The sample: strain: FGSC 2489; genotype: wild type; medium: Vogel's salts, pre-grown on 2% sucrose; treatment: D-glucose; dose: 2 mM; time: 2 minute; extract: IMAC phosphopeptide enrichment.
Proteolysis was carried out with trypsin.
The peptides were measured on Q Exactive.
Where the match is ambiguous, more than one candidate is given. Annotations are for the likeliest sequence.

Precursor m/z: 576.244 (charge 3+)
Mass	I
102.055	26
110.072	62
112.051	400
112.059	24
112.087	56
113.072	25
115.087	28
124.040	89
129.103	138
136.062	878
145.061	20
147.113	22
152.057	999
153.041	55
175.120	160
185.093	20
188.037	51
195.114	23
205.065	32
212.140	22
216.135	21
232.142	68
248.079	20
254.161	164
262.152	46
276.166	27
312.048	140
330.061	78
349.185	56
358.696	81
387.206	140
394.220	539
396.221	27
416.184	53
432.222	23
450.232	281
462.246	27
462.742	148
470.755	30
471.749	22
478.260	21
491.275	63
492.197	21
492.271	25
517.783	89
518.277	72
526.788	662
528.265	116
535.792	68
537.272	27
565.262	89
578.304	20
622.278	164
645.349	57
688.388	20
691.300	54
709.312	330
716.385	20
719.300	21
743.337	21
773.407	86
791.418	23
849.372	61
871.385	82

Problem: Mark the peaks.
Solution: y1 +R (175.120) | y2 +S (262.152) | y3 +S (349.185) | y4 +T (450.232) | y5 +D (565.262) | y6 +G (622.278) | y7 +S (709.312) | b2 +RP (254.161) | b4 +GT[Phospho] (492.197) | b7 +PPG (743.337) | b9 +AG (871.385) | y4-H2O (432.222) | y7-H2O (691.300) | y9-CH4SO (849.372) | b4-H3PO4 (394.220) | b5-H3PO4 (491.275) | b7-H3PO4 (645.349) | b8-H3PO4 (716.385) | b8-H3PO4^2 (358.696) | b9-H3PO4 (773.407) | b9-H3PO4^2 (387.206) | imm(R-NH3) (112.087)

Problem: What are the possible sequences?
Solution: RPGT[Phospho]PPGAGM[Oxidation]SGDTSSR
Confidence in the match: 99%

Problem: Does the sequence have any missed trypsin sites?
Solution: No.

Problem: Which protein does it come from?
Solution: Tuberous sclerosis 1 (NCU08331, V5IMF2), residues 941 to 957.